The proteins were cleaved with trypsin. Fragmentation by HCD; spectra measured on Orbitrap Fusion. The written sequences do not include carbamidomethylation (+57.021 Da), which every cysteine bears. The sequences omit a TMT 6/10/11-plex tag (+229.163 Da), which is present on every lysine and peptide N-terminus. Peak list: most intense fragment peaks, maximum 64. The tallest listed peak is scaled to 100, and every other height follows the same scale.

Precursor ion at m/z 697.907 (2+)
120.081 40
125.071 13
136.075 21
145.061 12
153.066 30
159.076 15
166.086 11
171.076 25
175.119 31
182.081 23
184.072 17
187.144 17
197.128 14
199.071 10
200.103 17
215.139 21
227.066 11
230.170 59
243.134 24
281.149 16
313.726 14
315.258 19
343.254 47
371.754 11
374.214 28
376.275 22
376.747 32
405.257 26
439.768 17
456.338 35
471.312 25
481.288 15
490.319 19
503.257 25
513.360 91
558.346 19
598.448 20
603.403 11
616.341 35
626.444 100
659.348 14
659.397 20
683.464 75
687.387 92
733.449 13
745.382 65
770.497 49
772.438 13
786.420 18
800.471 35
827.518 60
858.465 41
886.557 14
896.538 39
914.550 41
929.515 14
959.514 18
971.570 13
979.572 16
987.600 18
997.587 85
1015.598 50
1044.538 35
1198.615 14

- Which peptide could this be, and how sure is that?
  ILGIGSGSTVVY [near certain]

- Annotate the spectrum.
  182.081  y1
281.149  y2
343.254  b1
456.338  b2
513.360  b3
626.444  b4
683.464  b5
770.497  b6
827.518  b7
914.550  b8
1015.598  b9
896.538  b8-18
997.587  b9-18
315.258  a1
598.448  a4
886.557  a8
987.600  a9
136.075  immonium Y
230.170  cleaved tag